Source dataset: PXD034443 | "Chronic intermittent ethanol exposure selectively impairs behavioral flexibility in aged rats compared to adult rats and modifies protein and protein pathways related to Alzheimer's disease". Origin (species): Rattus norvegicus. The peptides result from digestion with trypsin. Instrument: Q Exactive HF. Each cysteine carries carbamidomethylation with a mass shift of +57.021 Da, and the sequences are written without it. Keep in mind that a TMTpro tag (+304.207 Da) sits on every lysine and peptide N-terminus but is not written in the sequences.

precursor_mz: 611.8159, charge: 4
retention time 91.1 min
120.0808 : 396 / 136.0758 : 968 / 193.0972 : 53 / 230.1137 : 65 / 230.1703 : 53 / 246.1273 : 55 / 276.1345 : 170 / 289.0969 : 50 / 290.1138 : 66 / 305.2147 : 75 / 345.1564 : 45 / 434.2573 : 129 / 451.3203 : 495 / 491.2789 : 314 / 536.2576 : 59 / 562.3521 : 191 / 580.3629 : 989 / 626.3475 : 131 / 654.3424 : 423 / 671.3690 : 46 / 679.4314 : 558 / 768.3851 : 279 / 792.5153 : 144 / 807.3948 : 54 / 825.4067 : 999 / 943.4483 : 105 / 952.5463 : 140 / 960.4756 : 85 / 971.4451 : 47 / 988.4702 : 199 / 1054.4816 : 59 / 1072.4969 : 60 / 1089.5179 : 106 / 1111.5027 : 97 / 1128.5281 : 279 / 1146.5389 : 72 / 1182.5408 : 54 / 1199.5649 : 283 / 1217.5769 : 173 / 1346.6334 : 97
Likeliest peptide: EGYNGYTGAFQCLVEK (confident)
Modifications: only the fixed ones
Calculated monoisotopic mass: 2443.2339 Da
Share of listed intensity explained: 92%
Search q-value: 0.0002
Order taken from the database: F10-Q11
Ions assigned: y1 451.32, y2 580.36, y3 679.43, y4 792.52, y5 952.55, b1 434.26, b2 491.28, b3 654.34, b4 768.39, b5 825.41, b6 988.47, b7 1089.52, b8 1146.54, b9 1217.58, y2-H2O 562.35, b5-H2O 807.39, b6-NH3 971.45, b7-NH3 1072.50, b8-H2O 1128.53, b9-H2O 1199.56, b10-H2O 1346.63, a3 626.35, a6 960.48, int(TGA) 230.11, int(FQ) 276.13, int(QC) 289.10, F immonium 120.08, Y immonium 136.08, cleaved tag 305.21